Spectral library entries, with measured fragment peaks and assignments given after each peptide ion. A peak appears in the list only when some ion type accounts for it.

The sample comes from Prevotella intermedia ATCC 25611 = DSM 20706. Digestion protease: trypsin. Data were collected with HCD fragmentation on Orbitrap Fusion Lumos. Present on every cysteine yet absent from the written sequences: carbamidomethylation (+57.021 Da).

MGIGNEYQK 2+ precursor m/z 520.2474
```text
84.081=2 [immonium K-NH3]
86.096=50 [immonium L/I]
87.055=2 [immonium N]
101.071=2 [immonium Q]
104.053=73 [immonium M]
129.102=7 [y1-H2O]
130.086=6 [y1-NH3]
136.076=3 [immonium Y]
143.118=10 [internal GI-CO]
147.113=14 [y1]
161.074=7 [a2]
171.113=4 [internal GI]
172.072=3 [internal GN]
189.069=37 [b2]
228.134=2 [internal GIG]
244.093=2 [internal NE]
257.161=5 [y2-H2O]
258.145=10 [y2-NH3]
274.159=2 [a3]
275.172=10 [y2]
285.156=2 [internal IGN]
292.129=4 [internal YQ]
301.115=9 [internal GNE]
302.154=5 [b3]
359.175=2 [b4]
403.164=1 [internal EYQ-H2O]
407.157=2 [internal NEY]
414.198=1 [internal IGNE]
421.172=1 [internal EYQ]
421.207=1 [y3-NH3]
426.217=5 [y7++]
438.235=15 [y3]
456.192=2 [b5-NH3]
464.178=5 [internal GNEY]
511.242=2 [prec-H2O++]
511.737=3 [prec-NH3++]
549.268=2 [y4-H2O]
567.278=8 [y4]
585.234=2 [b6-NH3]
602.261=1 [b6]
681.321=10 [y5]
720.327=1 [y6-H2O]
721.316=7 [y6-NH3]
738.342=100 [y6]
834.402=1 [y7-NH3]
851.426=19 [y7]
890.437=1 [y8-H2O]
891.423=4 [y8-NH3]
908.447=77 [y8]
```
Confidence: 99%